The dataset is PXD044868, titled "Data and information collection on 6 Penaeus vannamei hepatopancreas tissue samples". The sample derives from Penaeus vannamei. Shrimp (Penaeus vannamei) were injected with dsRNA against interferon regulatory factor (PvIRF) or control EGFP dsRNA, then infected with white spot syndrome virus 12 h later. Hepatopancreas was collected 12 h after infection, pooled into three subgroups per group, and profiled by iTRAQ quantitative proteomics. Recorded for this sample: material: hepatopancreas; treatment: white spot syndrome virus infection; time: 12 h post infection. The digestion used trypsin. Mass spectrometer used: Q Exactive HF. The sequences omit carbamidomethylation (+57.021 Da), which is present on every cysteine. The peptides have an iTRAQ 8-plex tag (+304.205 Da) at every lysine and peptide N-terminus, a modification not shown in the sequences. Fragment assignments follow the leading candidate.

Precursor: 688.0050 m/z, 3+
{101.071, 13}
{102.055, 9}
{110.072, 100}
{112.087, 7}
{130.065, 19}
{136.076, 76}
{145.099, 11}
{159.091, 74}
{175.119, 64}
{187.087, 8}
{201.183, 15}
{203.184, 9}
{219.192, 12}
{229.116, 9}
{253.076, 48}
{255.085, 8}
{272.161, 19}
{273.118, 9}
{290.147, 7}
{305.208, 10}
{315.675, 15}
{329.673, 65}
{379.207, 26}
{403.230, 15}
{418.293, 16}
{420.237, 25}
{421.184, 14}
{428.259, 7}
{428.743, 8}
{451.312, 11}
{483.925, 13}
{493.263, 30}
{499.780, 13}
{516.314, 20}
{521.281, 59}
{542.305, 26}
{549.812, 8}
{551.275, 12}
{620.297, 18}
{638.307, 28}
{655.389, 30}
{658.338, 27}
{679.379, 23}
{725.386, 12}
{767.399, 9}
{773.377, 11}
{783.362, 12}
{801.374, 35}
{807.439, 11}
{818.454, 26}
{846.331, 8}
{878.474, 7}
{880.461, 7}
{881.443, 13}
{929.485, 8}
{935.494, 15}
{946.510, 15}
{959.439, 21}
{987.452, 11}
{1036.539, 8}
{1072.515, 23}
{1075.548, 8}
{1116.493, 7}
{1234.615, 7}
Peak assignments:
* 272.161 = y3 +PGV
* 428.259 = y4 +R
* 542.305 = y5 +N
* 655.389 = y6 +I
* 818.454 = y7 +Y
* 946.510 = y8 +Q
* 1075.548 = y9 +E
* 420.237 = b1 +D
* 551.275 = b2 +M
* 638.307 = b3 +S
* 801.374 = b4 +Y
* 987.452 = b5 +W
* 1116.493 = b6 +E
* 929.485 = y8-NH3
* 620.297 = b3-H2O
* 783.362 = b4-H2O
* 773.377 = a4
* 101.071 = imm Q
* 102.055 = imm E
* 112.087 = imm R-NH3
* 136.076 = imm Y
* 159.091 = imm W
Rank 1: DMSYWEQYINRPGV
Confidence: 99%
Modified residues: only the fixed ones | Precursor error: -0.0 ppm | Share of listed intensity explained: 36% | Backbone bonds with an ion: 11 of 13 | Taxon: Penaeus vannamei | Observed mass: 2060.993 Da